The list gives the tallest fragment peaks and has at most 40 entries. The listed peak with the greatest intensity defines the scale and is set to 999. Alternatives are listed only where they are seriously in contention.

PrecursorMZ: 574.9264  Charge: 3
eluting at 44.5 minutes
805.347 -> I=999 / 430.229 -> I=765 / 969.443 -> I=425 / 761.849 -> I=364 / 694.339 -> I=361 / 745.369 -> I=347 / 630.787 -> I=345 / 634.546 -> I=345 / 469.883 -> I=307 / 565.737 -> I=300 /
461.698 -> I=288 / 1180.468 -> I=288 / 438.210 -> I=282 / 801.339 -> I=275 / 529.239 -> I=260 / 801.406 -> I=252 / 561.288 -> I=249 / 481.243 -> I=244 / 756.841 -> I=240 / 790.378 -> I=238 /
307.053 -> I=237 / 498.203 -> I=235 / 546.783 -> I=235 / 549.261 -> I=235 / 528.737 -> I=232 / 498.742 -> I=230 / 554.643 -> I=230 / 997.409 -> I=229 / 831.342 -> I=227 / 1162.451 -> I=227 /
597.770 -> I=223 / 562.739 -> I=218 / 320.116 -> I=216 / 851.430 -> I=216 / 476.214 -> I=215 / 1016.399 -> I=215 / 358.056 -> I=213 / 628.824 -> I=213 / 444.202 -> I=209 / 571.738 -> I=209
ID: LSDFGFSC[Carbamidomethyl]HLEPGEK
Conf.: 0.90
Other contenders: n/a
Theoretical neutral mass: 1721.7719 Da
Matched intensity: 30%
Bonds covered: 6 of 14
Neutral mass: 1721.757 Da
Order not shown by the fragments: S2-D3, G5-F6, C8-E11, P12-K15
Identified fragments: {"430.229": "y4", "969.443": "y8", "528.737": "y9^2 +S", "630.787": "y11^2 +GF", "469.883": "y12^3 +F", "805.347": "y14^2 +SD", "476.214": "y8-H2O^2", "529.239": "y9^2+i"}

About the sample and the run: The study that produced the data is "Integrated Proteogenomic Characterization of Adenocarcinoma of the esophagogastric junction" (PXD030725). Sampled organism(s): Homo sapiens. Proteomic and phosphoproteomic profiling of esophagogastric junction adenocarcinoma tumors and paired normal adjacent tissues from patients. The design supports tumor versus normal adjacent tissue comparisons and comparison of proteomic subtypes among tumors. Sample conditions: material: esophagogastric junction tissue. Enzyme: trypsin. Spectra were acquired on autoflex.